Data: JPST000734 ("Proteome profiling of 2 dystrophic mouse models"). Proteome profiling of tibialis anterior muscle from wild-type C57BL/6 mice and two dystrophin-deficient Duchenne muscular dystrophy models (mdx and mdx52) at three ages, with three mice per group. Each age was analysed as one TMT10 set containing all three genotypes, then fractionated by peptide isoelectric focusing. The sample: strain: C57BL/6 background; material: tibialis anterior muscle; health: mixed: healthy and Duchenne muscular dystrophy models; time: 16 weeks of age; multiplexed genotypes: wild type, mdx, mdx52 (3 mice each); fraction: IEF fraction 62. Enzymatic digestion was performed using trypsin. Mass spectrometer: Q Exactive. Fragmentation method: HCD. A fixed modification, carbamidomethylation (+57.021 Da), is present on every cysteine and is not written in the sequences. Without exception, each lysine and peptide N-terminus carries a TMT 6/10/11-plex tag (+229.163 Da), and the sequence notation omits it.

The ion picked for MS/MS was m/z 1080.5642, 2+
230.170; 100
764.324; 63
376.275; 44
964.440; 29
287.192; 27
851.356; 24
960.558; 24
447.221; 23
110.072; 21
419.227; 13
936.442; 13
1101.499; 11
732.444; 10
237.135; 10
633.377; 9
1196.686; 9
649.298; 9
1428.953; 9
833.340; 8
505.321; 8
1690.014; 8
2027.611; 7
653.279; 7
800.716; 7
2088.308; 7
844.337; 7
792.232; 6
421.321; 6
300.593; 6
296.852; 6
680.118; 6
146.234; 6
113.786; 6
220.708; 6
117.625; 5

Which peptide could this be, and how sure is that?
GCW(ox)DSIHVVEVQEK, 90%

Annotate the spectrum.
* 376.275 = y1 +K
* 505.321 = y2 +E
* 633.377 = y3 +Q
* 732.444 = y4 +V
* 960.558 = y6 +VE
* 1196.686 = y8 +HV
* 287.192 = b1 +G
* 447.221 = b2 +C
* 649.298 = b3 +W(ox)
* 764.324 = b4 +D
* 851.356 = b5 +S
* 964.440 = b6 +I
* 1101.499 = b7 +H
* 833.340 = b5-H2O
* 419.227 = a2
* 936.442 = a6
* 237.135 = internal HV
* 110.072 = immonium H
* 230.170 = tag ion

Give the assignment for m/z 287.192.
The m/z 287.192 peak is b1, meaning the first residue (G), charge 1+.